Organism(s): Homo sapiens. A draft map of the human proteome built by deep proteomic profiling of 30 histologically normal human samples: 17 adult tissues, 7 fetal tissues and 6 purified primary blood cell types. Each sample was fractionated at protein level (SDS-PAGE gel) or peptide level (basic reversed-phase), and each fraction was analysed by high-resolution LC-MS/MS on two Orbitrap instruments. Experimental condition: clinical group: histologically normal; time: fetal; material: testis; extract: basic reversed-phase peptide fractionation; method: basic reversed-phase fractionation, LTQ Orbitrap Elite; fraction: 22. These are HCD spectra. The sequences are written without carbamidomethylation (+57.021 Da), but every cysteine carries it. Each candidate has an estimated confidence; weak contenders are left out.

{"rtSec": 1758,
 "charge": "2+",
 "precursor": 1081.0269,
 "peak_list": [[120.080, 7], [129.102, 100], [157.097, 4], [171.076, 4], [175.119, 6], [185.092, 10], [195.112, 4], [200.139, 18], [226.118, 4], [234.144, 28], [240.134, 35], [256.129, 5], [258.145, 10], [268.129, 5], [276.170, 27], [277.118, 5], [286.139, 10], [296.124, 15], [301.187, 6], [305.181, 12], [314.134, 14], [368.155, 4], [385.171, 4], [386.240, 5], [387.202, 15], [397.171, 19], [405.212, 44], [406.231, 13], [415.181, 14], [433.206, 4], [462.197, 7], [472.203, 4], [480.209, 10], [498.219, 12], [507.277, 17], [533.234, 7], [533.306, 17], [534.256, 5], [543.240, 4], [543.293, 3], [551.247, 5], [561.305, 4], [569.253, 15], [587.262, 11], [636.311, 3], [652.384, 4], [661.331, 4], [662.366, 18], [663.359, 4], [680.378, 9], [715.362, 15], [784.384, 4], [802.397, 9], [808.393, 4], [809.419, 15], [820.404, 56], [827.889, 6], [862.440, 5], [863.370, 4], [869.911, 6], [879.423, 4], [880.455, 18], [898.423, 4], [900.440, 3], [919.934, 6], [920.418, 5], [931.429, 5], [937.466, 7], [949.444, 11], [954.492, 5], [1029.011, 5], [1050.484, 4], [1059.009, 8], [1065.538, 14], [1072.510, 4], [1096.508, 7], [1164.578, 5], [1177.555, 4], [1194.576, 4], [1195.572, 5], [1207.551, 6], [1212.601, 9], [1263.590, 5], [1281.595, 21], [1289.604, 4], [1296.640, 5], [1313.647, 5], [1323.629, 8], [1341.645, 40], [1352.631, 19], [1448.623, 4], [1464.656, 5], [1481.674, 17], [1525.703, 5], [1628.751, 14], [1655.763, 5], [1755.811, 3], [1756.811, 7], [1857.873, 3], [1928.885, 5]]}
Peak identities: 820.404: y8 | 405.212: b3 | 1341.645: b11 | 240.134: int KE-H2O | 234.144: y2 | 276.170: b2 | 1281.595: y12 | 1352.631: y13 | 880.455: b7 | 662.366: b5-H2O | 200.139: int AK | 533.306: b4 | 507.277: y5 | 1481.674: y14 | 296.124: int EPS-H2O | 387.202: b3-H2O | 809.419: b6 | 1065.538: b9 | 314.134: int EPS | 1628.751: y15 | 415.181: int PSET | 406.231: y4 | 305.181: y3 | 949.444: y9 | 587.262: int PSETTA | 258.145: int KE | 185.092: int PS | 680.378: b5 | 1212.601: b10 | 802.397: y8-H2O | 1323.629: b11-H2O | 1096.508: y10 | 937.466: b8 | 120.080: immonium F | 462.197: int GQFE | 1756.811: b15+i | 827.889: b14(2+) | 301.187: int TAK | 919.934: b16-H2O(2+) | 1207.551: y11-NH3 | 386.240: int KEK | 534.256: int EKFE | 862.440: b7-H2O | 1313.647: a11 | 931.429: y9-H2O | 1195.572: b10-NH3 | 1263.590: y12-H2O | 1464.656: y14-NH3 | 277.118: int FE | 920.418: b16-NH3(2+) | 157.097: int PS-CO | 1072.510: parent-NH3(2+) | 652.384: a5 | 1755.811: b15 | 636.311: y6
Match: FKEKFEAGQFEPSETTAKS, confident
Modifications: none
Formula: C97H145N23O33
Monoisotopic mass: 2160.0375 Da
Bond coverage: 15 of 18
From protein: Cytochrome c oxidase assembly factor 6 homolog (COA6, Q5JTJ3)
Protein positions: 107-125
Species: Homo sapiens
Precursor neutral mass: 2160.039 Da
Order not fixed by the main ion series: F1-K2, P12-S13, K18-S19